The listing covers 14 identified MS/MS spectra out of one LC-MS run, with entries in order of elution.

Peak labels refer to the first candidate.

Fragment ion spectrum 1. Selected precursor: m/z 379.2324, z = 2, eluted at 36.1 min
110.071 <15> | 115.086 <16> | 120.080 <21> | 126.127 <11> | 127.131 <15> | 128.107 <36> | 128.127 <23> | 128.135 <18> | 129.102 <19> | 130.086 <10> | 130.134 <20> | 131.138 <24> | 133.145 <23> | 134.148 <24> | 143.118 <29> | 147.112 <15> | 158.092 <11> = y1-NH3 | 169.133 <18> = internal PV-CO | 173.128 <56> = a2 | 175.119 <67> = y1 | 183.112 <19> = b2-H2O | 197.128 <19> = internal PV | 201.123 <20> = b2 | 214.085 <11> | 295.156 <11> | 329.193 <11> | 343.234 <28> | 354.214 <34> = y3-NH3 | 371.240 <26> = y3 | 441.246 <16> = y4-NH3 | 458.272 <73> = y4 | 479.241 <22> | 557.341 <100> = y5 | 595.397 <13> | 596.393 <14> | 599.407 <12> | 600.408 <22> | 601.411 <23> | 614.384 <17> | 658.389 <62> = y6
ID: VTVSPVR
Certainty: secure
Other candidates: none
Protein: Peptidoglycan endopeptidase RipB (ripB, P9WHU5)
Precursor neutral mass: 756.450 Da
Residues the ladder does not order: P5-V6

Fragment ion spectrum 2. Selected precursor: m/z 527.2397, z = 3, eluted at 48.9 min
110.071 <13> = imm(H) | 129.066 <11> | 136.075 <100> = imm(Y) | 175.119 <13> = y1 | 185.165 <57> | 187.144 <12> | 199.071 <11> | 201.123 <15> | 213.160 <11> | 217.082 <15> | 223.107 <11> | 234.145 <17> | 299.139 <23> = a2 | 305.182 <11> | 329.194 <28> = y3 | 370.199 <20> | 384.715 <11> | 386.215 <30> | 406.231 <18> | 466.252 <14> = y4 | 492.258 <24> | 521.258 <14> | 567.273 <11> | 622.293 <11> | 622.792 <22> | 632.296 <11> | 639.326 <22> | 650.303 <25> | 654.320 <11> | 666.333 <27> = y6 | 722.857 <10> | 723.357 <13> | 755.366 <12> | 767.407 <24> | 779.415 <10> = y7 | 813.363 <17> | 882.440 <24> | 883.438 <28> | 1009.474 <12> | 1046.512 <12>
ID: YYTDEELAEHPGR
Certainty: probable
Other candidates: none
Protein: Probable succinate dehydrogenase [iron-sulfur subunit] (Succinic dehydrogenase) (Rv0248c, O53670)
Precursor neutral mass: 1578.697 Da
Residues the ladder does not order: Y1-E6, A8-E9, P11-G12

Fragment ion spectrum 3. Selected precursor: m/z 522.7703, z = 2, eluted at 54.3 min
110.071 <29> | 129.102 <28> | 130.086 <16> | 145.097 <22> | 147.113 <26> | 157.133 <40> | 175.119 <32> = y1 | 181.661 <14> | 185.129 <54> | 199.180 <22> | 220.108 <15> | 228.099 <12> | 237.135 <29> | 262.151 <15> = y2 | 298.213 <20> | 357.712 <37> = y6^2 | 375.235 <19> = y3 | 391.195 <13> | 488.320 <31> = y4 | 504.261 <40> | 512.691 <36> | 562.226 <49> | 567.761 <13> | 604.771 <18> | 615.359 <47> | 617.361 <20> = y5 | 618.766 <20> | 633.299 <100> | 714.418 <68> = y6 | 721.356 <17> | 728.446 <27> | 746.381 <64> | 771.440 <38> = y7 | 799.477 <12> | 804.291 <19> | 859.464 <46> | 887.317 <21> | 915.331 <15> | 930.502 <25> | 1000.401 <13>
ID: GDTGPELLSR
Certainty: secure
Other candidates: none
Protein: Uncharacterized protein Rv2242 (Rv2242, P9WPH5)
Precursor neutral mass: 1043.526 Da
Residues the ladder does not order: G1-T3
Probable co-eluting peptide: IALIESQGGR (2+, m/z 522.30): b2 185.129, b3 298.213, y6 633.299, y7 746.381, y8 859.464, y9 930.502

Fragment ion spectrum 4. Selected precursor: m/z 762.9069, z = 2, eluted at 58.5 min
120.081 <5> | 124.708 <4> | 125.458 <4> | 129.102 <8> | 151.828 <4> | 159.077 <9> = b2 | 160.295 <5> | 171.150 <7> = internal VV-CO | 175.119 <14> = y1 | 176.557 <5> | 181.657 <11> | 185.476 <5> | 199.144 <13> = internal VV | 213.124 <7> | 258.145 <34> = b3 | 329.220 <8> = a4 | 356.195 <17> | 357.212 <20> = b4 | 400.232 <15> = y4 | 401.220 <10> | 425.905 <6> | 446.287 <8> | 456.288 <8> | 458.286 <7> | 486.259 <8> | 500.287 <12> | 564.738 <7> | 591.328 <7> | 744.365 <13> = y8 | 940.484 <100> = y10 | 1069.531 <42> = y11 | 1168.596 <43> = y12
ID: SAVVVEPVSAGEPGAR
Certainty: secure
Other candidates: none
Protein: Probable D-serine/alanine/glycine transporter protein CycA (cycA, O33203)
Precursor neutral mass: 1523.799 Da
Residues the ladder does not order: S1-A2, P7-V8, S9-E12, P13-A15

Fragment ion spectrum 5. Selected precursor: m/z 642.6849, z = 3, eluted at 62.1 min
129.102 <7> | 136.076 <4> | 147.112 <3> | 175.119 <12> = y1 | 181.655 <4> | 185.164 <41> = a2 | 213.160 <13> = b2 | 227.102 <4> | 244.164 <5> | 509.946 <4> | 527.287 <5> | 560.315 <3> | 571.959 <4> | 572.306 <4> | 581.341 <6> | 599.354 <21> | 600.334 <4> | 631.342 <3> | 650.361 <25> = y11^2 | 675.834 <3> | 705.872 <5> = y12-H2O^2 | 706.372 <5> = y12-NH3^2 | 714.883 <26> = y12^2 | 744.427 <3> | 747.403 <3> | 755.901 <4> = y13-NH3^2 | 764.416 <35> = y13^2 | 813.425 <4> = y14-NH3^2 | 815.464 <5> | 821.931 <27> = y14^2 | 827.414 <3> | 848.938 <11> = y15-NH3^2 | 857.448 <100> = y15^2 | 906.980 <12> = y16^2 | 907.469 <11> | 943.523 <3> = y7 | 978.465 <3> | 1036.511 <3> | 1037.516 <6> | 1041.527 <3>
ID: LVADVEGGNKQLEELRR
Certainty: secure
Other candidates: none
Protein: Ketol-acid reductoisomerase (NADP(+)) (ilvC, P9WKJ7)
Precursor neutral mass: 1925.033 Da
Residues the ladder does not order: G7-K10, Q11-R16

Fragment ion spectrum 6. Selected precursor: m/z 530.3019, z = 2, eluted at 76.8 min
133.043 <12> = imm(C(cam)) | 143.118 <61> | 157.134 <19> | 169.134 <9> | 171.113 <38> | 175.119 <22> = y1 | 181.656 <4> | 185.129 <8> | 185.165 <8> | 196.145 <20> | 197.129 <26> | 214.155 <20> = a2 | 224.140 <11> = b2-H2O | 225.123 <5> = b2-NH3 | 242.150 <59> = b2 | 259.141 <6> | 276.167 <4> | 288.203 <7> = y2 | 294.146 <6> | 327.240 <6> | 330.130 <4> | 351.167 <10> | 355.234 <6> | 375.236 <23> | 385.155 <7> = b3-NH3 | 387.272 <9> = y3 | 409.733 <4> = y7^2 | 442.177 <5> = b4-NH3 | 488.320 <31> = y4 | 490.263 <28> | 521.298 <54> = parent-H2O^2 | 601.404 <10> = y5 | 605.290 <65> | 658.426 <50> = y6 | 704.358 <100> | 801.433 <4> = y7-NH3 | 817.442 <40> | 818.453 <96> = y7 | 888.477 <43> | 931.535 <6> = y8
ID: QLC[+57.0215]GLTVLR
Certainty: secure
Other candidates: none
Protein: ESX-5 secretion system protein EccA5 (eccA5, P9WPI1)
Precursor neutral mass: 1058.589 Da
Residues the ladder does not order: none
Probable co-eluting peptide: GLALVDDVTR (2+, m/z 529.80): b2 171.113, y2 276.167, b4 355.234, y3 375.236, y4 490.263, y5 605.290, y6 704.358, y7 817.442, y8 888.477

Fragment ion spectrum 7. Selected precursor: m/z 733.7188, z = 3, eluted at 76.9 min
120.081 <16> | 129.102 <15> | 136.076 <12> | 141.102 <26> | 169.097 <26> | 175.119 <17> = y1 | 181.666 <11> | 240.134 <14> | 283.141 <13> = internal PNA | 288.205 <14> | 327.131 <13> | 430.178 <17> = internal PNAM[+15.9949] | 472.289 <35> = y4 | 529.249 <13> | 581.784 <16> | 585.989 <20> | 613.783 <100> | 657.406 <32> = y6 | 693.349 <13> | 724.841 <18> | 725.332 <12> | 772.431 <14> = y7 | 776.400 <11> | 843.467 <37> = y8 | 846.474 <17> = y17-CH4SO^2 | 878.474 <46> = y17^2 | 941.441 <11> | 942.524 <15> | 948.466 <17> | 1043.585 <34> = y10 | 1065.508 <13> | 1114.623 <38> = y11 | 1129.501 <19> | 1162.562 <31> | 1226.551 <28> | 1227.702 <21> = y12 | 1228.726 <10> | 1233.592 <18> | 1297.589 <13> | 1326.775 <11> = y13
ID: AGVSEPNAM[+15.9949]VLATVADGKPVTR
Certainty: secure
Other candidates: none
Protein: Pyridoxine 5'-phosphate oxidase (pdxH, P9WIJ1)
Precursor neutral mass: 2198.135 Da
Residues the ladder does not order: A1-E5, P6-M9, T13-V14, G17-K18, P19-T21
Probable co-eluting peptide: APAPGMTM[+15.9949]FEEIR (2+, m/z 733.35): b2 169.097, b3 240.134, y2 288.205, y7 941.441, y9 1129.501, y10 1226.551, y11 1297.589

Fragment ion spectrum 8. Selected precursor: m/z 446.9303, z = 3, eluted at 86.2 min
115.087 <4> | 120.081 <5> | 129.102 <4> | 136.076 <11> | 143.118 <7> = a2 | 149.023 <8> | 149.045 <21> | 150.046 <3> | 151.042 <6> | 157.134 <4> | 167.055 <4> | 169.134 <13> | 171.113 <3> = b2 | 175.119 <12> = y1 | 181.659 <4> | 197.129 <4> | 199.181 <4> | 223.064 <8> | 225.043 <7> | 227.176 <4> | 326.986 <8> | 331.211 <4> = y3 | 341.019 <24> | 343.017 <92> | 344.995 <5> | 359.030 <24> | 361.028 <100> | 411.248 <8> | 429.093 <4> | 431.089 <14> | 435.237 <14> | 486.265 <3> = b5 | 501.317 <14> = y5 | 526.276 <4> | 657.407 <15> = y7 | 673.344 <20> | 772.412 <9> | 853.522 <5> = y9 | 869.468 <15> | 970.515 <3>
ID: AVSDIPVGVGLGVR
Certainty: probable
Other candidates: none
Protein: Tryptophan synthase alpha chain (trpA, P9WFY1)
Precursor neutral mass: 1337.769 Da
Residues the ladder does not order: A1-V2, S3-I5, P6-V7, G8-V9, G10-L11, G12-V13

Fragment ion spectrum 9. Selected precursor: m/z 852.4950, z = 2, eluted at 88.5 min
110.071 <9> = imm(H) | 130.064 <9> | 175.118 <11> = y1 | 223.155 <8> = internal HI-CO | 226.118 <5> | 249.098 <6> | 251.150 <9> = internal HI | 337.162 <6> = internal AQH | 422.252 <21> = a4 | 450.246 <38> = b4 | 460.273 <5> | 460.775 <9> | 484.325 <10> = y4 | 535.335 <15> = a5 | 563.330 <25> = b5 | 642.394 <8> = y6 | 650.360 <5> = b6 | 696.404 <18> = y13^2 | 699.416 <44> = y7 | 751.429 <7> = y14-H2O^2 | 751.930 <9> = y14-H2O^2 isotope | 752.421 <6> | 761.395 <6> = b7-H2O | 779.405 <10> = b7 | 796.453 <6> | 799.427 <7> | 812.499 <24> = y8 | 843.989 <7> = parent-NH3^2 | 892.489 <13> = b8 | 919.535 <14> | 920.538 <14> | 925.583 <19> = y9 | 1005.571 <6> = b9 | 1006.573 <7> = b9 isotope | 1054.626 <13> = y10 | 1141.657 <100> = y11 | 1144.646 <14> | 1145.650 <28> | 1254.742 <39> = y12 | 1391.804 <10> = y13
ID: IAQHISELIGGTPLVR
Certainty: secure
Other candidates: none
Protein: Probable cystathionine beta-synthase Rv1077 (cbs, P9WP51)
Precursor neutral mass: 1702.975 Da
Residues the ladder does not order: I1-Q3, G11-T12, P13-V15

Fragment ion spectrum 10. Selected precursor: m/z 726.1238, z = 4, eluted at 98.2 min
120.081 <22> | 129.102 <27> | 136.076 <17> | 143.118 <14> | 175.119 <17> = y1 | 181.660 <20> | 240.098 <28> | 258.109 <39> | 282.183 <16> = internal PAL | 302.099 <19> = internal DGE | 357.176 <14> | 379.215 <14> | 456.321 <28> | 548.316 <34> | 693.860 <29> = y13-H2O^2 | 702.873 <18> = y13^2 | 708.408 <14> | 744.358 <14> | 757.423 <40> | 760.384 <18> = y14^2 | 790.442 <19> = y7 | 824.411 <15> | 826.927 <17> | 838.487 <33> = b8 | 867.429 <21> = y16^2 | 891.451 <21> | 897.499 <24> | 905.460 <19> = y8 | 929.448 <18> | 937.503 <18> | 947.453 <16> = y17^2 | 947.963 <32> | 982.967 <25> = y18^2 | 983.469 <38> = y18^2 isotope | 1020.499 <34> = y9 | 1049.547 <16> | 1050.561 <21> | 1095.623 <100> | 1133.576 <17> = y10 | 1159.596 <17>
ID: MKPTVPALVAC[+57.0215]DVDGTLLDDGETVTKR
Certainty: probable
Other candidates: none
Protein: Conserved protein (Rv3813c, O07810)
Precursor neutral mass: 2900.466 Da
Residues the ladder does not order: M1-L8, D12-V13, G15-L17, G21-K26

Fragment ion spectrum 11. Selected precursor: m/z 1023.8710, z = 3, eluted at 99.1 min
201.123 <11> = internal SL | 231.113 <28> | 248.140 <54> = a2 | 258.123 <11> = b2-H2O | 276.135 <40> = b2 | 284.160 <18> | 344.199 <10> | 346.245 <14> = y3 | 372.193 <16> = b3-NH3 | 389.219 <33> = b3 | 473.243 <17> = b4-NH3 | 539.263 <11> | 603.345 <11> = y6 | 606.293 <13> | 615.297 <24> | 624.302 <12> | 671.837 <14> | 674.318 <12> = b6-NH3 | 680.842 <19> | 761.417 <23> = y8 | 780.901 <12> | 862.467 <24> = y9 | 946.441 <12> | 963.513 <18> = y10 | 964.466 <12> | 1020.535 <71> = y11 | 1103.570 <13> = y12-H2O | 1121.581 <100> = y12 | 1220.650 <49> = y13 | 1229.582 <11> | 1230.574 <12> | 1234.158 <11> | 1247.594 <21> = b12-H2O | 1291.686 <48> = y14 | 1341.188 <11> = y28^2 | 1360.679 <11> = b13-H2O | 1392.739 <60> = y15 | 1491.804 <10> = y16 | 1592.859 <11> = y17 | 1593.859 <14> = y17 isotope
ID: QFITNSGTDITSLVTVTAVTGTTGTAADAKK
Certainty: probable
Other candidates: none
Protein: Possible acyl-CoA dehydrogenase FadE19 (MMGC) (fadE19, I6Y0W5)
Precursor neutral mass: 3068.591 Da
Residues the ladder does not order: Q1-F2, T4-V14, G24-T25, A26-D28, A29-K31

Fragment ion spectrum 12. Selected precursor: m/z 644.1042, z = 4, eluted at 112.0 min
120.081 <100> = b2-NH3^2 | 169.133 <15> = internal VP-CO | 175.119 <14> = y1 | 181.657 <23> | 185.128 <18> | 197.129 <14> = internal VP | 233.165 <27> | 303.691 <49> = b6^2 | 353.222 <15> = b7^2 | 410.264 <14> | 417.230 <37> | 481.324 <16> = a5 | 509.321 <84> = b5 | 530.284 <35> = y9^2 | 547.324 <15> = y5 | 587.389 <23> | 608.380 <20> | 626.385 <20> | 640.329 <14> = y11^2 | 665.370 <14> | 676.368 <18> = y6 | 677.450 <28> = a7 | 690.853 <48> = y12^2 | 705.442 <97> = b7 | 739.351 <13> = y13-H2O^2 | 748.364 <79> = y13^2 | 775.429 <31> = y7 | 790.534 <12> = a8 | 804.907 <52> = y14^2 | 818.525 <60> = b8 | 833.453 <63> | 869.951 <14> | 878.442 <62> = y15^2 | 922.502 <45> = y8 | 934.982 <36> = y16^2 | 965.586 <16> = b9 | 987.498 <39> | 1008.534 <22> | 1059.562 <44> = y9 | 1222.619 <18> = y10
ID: VRPGVPVIFLDTGYHFVETIGTR
Certainty: secure
Other candidates: none
Protein: Adenosine 5'-phosphosulfate reductase (cysH, P9WIK3)
Precursor neutral mass: 2572.388 Da
Residues the ladder does not order: V1-V5, T19-T22

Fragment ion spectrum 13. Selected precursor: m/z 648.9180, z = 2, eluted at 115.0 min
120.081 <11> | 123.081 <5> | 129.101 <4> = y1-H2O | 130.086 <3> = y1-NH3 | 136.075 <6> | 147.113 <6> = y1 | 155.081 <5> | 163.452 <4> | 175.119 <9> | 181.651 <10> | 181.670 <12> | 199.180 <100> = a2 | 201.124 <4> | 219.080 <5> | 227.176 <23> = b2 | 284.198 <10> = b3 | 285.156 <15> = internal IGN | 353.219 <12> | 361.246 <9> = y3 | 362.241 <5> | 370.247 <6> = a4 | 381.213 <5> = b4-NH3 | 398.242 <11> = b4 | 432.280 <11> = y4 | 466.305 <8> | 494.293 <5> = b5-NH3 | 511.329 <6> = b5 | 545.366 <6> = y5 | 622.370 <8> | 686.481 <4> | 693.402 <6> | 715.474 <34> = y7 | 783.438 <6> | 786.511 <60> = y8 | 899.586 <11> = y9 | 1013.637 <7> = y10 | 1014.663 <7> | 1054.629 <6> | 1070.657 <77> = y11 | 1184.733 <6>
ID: LIGNLAGLLATLK
Certainty: secure
Other candidates: none
Protein: Argininosuccinate lyase (argH, P9WPY7)
Precursor neutral mass: 1295.821 Da
Residues the ladder does not order: G7-L8, T11-L12

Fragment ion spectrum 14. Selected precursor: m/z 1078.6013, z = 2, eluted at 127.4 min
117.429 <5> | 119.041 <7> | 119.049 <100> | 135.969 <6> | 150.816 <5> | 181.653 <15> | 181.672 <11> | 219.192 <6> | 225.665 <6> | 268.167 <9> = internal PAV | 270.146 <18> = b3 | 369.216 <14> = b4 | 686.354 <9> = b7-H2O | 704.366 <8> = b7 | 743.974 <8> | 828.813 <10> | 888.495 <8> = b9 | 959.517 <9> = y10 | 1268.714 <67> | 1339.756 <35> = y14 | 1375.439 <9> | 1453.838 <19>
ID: TPAVTSFIAPLVAMVGGGQLAR
Certainty: probable
Other candidates: none
Protein: N5-carboxyaminoimidazole ribonucleotide synthase (purK, P9WHL9)
Precursor neutral mass: 2155.188 Da
Residues the ladder does not order: T1-A3, T5-F7, P10-V12, A13-R22

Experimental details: The sample analysed here came from Mycobacterium tuberculosis H37Rv. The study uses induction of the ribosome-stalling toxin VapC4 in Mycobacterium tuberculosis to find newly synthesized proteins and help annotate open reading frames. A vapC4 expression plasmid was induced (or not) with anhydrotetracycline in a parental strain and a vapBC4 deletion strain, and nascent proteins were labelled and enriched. Enzyme used for proteolysis: trypsin. MS used: Orbitrap Eclipse.